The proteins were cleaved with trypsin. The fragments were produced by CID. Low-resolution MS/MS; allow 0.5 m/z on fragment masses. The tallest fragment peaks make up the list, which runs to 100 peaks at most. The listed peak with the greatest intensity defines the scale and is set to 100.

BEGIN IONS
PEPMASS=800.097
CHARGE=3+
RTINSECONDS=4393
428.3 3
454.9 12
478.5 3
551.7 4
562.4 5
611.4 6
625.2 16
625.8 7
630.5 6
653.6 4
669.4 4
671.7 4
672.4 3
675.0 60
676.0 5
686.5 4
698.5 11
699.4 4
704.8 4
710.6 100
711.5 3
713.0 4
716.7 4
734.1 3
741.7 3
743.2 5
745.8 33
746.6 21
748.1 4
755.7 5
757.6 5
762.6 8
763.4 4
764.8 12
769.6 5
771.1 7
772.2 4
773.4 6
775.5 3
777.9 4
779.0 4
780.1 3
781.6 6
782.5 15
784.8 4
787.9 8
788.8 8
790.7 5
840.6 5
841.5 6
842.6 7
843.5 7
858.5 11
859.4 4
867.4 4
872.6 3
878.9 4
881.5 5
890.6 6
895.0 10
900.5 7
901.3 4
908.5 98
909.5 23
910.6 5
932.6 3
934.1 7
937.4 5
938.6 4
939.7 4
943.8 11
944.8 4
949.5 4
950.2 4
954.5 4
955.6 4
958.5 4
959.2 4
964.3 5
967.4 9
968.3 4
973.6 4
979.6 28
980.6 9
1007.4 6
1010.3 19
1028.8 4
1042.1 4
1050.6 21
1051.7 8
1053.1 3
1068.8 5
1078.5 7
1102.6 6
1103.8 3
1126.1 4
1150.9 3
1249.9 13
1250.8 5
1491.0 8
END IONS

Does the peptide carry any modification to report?
Nope.

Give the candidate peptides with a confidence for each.
ILANAFDIPFFVAAPLSTFDTK
ID confidence: firm

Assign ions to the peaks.
y5 (611.4); y6 (698.5); y8 (908.5); y8^2+ (454.9); y9 (979.6); y10 (1050.6); y14^2+ (771.1); b6 (630.5); b8 (858.5); b10 (1102.6); b11 (1249.9); b11^2+ (625.2); b12^2+ (675.0); b13^2+ (710.6); b14 (1491.0); b14^2+ (745.8); y8-18 (890.6); b8-17 (841.5); y6 isotope (699.4); b8 isotope (859.4); y8 isotope (909.5); y9 isotope (980.6); y10 isotope (1051.7); b10 isotope (1103.8); b11 isotope (1250.8)